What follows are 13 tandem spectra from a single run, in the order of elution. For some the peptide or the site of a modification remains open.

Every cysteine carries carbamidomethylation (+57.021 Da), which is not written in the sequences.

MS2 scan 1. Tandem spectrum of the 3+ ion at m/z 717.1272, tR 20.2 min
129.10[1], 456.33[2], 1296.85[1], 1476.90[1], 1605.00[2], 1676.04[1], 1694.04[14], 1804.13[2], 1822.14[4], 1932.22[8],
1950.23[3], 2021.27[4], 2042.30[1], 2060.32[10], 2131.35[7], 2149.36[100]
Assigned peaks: 1296.85 [y13]; 1694.04 [y18]; 1822.14 [y19]; 1950.23 [y20]; 2021.27 [y21]; 456.33 [b4]; 1804.13 [b19]; 1932.22 [b20]; 2060.32 [b21]; 2042.30 [b21-H2O]; 2149.36 [p]
First choice: KAKKPAGATPKKAKKAAGAKKA
Conf.: high
Formula: C96H177N31O24; Taxon: Homo sapiens

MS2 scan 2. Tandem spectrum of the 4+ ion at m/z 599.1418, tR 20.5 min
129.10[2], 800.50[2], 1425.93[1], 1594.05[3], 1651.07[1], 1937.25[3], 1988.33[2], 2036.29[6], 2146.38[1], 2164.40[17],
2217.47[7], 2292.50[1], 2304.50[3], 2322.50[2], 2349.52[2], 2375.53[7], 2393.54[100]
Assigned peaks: 800.50 [y8]; 1425.93 [y14]; 1651.07 [y16]; 1937.25 [y19]; 2036.29 [y20]; 2164.40 [y21]; 2292.50 [y22]; 1594.05 [b15]; 2217.47 [b21]; 2304.50 [b22]; 2146.38 [y21-H2O]; 2393.54 [p]
First choice: TKKVAKSPKKAKVAKPKKAAKSA
Conf.: high
Formula: C108H201N33O27; Taxon: Homo sapiens

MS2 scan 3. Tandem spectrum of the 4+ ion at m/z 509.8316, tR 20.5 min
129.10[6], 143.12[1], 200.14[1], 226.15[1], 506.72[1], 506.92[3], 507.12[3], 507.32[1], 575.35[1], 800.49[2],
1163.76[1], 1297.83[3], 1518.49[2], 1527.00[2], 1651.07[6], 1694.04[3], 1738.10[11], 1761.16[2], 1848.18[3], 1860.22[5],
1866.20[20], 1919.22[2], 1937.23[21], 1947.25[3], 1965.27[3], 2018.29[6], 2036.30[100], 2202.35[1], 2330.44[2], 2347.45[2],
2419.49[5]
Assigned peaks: 575.35 [y6]; 800.49 [y8]; 1297.83 [y13]; 1651.07 [y16]; 1738.10 [y17]; 1866.20 [y18]; 1937.23 [y19]; 1860.22 [b18]; 1947.25 [b19]; 1848.18 [y18-H2O]; 1919.22 [y19-H2O]; 143.12 [a2]; 2036.30 [p]
First choice: VAKSPKKAKVAKPKKAAKSA
Conf.: high
Formula: C92H170N28O23; Taxon: Homo sapiens

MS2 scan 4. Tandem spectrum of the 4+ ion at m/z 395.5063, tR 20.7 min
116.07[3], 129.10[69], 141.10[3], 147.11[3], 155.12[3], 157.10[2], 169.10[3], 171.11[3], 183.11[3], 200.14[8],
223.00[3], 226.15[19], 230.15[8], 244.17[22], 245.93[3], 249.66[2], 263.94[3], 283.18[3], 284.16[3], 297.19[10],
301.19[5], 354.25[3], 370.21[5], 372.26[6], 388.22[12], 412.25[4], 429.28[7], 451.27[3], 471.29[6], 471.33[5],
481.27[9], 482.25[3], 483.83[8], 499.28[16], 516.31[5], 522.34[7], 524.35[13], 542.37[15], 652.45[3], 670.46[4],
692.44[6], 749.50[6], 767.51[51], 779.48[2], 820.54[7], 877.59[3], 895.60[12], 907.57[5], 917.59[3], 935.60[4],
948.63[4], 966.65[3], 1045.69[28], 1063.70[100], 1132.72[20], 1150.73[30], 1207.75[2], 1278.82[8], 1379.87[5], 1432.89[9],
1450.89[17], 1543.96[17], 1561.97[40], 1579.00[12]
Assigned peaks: 147.11 [y1]; 244.17 [y2]; 372.26 [y3]; 471.33 [y4]; 542.37 [y5]; 670.46 [y6]; 767.51 [y7]; 895.60 [y8]; 966.65 [y9]; 483.83 [y9++]; 1063.70 [y10]; 1150.73 [y11]; 1278.82 [y12]; 1379.87 [y13]; 200.14 [b2]; 301.19 [b3]; 429.28 [b4]; 516.31 [b5]; 1207.75 [b12]; 1432.89 [b14]; 129.10 [y1-H2O]; 226.15 [y2-H2O]; 354.25 [y3-H2O]; 1132.72 [y11-H2O]; 183.11 [b2-NH3]; 283.18 [b3-H2O]; 284.16 [b3-NH3]; 412.25 [b4-NH3]; 499.28 [b5-NH3]; 249.66 [b5-H2O++]; 1579.00 [p]; 141.10 [internal PA-CO]; 169.10 [internal PA]; 171.11 [internal AV]; 230.15 [internal TK]; 297.19 [internal PAK]; 388.22 [internal ATKS]; 522.34 [internal PAKPK]; 524.35 [internal PKAVK]
First choice: KATKSPAKPKAVKPK
Conf.: very high
Formula: C72H131N21O18; Taxon: Homo sapiens

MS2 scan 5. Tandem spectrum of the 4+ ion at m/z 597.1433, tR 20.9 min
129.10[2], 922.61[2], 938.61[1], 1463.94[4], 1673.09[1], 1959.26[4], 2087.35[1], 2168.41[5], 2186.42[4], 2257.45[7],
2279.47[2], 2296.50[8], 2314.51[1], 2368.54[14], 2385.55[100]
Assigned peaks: 938.61 [y9]; 1463.94 [y14]; 1959.26 [y19]; 2087.35 [y20]; 2186.42 [y21]; 2257.45 [y22]; 922.61 [b9]; 1673.09 [b16]; 2168.41 [b21]; 2296.50 [b22]; 2279.47 [b22-NH3]; 2385.55 [p]
First choice: KAVKPKAAKPKTAKPKAAKPKKA
Conf.: high
Formula: C110H201N33O25; Taxon: Homo sapiens

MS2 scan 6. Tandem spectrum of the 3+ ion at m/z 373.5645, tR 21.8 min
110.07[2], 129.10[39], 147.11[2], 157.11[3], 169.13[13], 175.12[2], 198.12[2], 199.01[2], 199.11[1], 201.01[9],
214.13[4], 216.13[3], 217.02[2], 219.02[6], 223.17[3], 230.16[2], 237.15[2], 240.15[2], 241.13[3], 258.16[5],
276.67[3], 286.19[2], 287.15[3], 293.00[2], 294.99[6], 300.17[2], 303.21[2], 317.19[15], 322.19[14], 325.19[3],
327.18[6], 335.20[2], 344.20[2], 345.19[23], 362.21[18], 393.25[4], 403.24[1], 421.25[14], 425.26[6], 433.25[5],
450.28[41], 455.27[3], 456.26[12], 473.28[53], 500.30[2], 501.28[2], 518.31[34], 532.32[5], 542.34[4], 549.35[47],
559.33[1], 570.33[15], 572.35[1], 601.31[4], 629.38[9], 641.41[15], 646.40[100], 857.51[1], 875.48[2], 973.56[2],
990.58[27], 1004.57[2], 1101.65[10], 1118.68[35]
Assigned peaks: 147.11 [y1]; 303.21 [y2]; 450.28 [y3]; 549.35 [y4]; 646.40 [y5]; 258.16 [b2]; 345.19 [b3]; 473.28 [b4]; 237.15 [b4++]; 570.33 [b5]; 335.20 [b6++]; 129.10 [y1-H2O]; 286.19 [y2-NH3]; 433.25 [y3-NH3]; 532.32 [y4-NH3]; 629.38 [y5-NH3]; 240.15 [b2-H2O]; 241.13 [b2-NH3]; 327.18 [b3-H2O]; 455.27 [b4-H2O]; 456.26 [b4-NH3]; 276.67 [b5-H2O++]; 230.16 [a2]; 317.19 [a3]; 542.34 [a5]; 1118.68 [p]; 198.12 [internal SK-H2O]; 216.13 [internal SK]; 403.24 [internal VFR]; 500.30 [internal PVFR]
First choice: RTSKPVFRK
Conf.: very high
Formula: C50H87N17O12; Taxon: Homo sapiens

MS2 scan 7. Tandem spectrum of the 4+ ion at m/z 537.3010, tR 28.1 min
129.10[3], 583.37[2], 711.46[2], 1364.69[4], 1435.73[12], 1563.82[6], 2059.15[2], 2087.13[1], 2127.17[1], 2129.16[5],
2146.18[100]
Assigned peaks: 1364.69 [y12]; 1435.73 [y13]; 1563.82 [y14]; 583.37 [b5]; 711.46 [b6]; 2146.18 [p]
First choice: RVAQKKASFLRAQERAAES
Conf.: low

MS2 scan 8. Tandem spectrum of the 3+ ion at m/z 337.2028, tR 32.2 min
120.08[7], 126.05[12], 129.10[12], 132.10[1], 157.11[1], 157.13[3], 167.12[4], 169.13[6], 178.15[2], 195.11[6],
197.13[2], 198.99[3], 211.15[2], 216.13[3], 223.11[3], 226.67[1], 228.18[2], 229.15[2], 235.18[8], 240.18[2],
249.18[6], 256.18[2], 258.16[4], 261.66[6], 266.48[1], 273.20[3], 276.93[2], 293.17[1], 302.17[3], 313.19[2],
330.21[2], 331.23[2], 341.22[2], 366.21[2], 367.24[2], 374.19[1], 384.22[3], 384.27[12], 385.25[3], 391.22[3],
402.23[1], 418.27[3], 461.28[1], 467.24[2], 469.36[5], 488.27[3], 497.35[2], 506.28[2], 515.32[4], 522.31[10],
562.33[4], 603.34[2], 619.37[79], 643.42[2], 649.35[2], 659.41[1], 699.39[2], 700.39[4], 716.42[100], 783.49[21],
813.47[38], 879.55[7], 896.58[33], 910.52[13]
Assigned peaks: 132.10 [y1]; 229.15 [y2]; 385.25 [y3]; 522.31 [y4]; 261.66 [y4++]; 619.37 [y5]; 716.42 [y6]; 813.47 [y7]; 910.52 [y8]; 197.13 [b2]; 367.24 [y3-H2O]; 699.39 [y6-NH3]; 169.13 [a2]; 167.12 [internal PP-CO]; 195.11 [internal PP]; 391.22 [internal PHR]; 488.27 [internal PPHR]
First choice: VPPPPHRPL
Conf.: very high
Formula: C48H76N14O10; Taxon: Homo sapiens
Probably mixed in: RVKLPSKAL (3+), giving 256.18 [b2]; 331.23 [y3]; 384.27 [b3]; 418.27 [y4]; 497.35 [b4]; 515.32 [y5]

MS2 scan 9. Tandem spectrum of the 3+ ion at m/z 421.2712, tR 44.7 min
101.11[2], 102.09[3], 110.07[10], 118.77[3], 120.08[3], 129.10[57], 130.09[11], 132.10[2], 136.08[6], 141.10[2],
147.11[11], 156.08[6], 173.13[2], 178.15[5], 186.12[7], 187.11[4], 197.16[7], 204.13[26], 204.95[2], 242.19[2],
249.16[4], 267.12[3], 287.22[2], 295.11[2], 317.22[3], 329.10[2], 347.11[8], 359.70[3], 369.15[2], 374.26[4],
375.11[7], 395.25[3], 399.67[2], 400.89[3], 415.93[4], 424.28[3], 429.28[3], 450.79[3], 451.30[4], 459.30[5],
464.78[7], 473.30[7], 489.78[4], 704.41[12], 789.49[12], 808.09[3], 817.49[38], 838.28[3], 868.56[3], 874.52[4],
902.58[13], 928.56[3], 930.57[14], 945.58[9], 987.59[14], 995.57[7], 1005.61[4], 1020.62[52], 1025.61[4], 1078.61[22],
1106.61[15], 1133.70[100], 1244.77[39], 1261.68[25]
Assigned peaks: 147.11 [y1]; 204.13 [y2]; 317.22 [y3]; 429.28 [y8++]; 1020.62 [y9]; 1133.70 [y10]; 242.19 [b2]; 945.58 [b8]; 473.30 [b8++]; 129.10 [y1-H2O]; 130.09 [y1-NH3]; 186.12 [y2-H2O]; 187.11 [y2-NH3]; 928.56 [b8-NH3]; 464.78 [b8-NH3++]; 101.11 [a1]; 136.08 [Y immonium]
First choice: KLYLRSIAIGK
Conf.: very high
Formula: C59H104N16O14; Taxon: Homo sapiens

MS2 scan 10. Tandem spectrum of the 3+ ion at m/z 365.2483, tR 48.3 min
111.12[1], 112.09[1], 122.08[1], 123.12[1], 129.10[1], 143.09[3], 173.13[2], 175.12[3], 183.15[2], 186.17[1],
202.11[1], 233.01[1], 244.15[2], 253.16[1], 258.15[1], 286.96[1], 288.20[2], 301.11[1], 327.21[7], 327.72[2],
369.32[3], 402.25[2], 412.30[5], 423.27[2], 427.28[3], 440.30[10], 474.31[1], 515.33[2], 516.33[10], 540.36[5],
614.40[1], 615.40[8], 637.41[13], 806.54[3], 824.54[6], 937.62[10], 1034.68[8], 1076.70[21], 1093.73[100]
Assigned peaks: 175.12 [y1]; 288.20 [y2]; 327.72 [y5++]; 824.54 [y7]; 937.62 [y8]; 327.21 [b3]; 440.30 [b4]; 806.54 [b7]; 427.28 [y3-NH3]; 540.36 [y4-NH3]; 637.41 [y5-NH3]; 253.16 [b2-NH3]; 423.27 [b4-NH3]; 412.30 [a4]; 1093.73 [p]; 112.09 [R-NH3 immonium]
First choice: RLGLPLRLR
Conf.: very high
Formula: C49H92N18O10; Taxon: Homo sapiens

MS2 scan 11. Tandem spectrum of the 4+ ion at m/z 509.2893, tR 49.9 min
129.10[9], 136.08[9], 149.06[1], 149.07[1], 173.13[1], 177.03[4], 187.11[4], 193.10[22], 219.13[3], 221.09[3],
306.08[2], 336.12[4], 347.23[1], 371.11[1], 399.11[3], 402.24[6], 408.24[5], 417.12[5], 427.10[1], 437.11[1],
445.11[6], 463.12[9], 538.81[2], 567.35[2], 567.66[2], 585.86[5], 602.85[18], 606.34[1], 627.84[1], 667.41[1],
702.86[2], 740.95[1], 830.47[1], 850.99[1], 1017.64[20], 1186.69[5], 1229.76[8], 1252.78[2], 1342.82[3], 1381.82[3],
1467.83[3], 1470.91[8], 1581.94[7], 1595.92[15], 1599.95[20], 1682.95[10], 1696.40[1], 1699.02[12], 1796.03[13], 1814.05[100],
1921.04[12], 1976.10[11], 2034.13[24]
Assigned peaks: 219.13 [y2]; 347.23 [y3]; 1342.82 [y12]; 1470.91 [y13]; 1599.95 [y14]; 1699.02 [y15]; 1814.05 [y16]; 221.09 [b2]; 336.12 [b3]; 702.86 [b12++]; 1581.94 [y14-H2O]; 1796.03 [y16-H2O]; 193.10 [a2]; 2034.13 [p]; 136.08 [Y immonium]
First choice: GYDVEKNNSRIKLGLKSL
Conf.: low
Other possibilities: GYDVEKNNSRIKLGIKSL (low)
These differ only by I and L, which have the same mass.

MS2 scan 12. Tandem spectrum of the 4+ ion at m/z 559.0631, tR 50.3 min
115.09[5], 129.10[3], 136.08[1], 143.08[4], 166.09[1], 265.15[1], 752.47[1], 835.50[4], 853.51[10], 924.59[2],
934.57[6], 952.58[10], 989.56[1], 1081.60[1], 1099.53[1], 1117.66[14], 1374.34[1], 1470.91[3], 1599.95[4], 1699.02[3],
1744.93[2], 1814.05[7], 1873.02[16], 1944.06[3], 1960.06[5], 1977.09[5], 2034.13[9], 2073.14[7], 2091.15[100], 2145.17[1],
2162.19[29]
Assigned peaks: 1470.91 [y13]; 1599.95 [y14]; 1699.02 [y15]; 1814.05 [y16]; 2034.13 [y18]; 2091.15 [y19]; 2162.19 [y20]; 1081.60 [y20++]; 143.08 [b2]; 2073.14 [y19-H2O]; 2145.17 [y20-NH3]; 115.09 [a2]; 136.08 [Y immonium]
First choice: AAGGYDVEKNNSRIKLGLKSL
Conf.: high
Formula: C97H165N29O31; Taxon: Homo sapiens

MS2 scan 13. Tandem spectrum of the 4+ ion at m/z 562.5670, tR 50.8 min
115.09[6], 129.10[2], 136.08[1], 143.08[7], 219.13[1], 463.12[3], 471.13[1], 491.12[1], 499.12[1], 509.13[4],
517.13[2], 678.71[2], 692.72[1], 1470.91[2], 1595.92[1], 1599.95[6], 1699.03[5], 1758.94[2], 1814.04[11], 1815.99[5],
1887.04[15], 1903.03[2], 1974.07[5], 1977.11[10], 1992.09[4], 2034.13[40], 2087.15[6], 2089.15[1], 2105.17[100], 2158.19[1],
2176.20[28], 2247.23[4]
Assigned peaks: 219.13 [y2]; 1470.91 [y13]; 1599.95 [y14]; 1699.03 [y15]; 1814.04 [y16]; 1977.11 [y17]; 2034.13 [y18]; 678.71 [y18+++]; 2105.17 [y19]; 2176.20 [y20]; 143.08 [b2]; 2087.15 [y19-H2O]; 2158.19 [y20-H2O]; 115.09 [a2]; 2247.23 [p]; 136.08 [Y immonium]
First choice: AAAGYDVEKNNSRIKLGLKSL
Conf.: low
Other possibilities: AAAGYDVEKNNSRIKLGIKSL (low)
These differ only by I and L, which have the same mass.

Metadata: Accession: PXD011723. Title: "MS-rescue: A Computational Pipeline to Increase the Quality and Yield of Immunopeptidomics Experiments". Organism of origin: Homo sapiens. Conditions of this sample: strain: Jurkat; material: cells; health: T-cell acute lymphoblastic leukemia; treatment: lysis with sodium deoxycholate; dose: 0.25% (w/v); extract: HLA class I immunoprecipitation (W6/32); fraction: pooled even fractions. Prep note: protease digestion skipped. The data come from Orbitrap Fusion Lumos.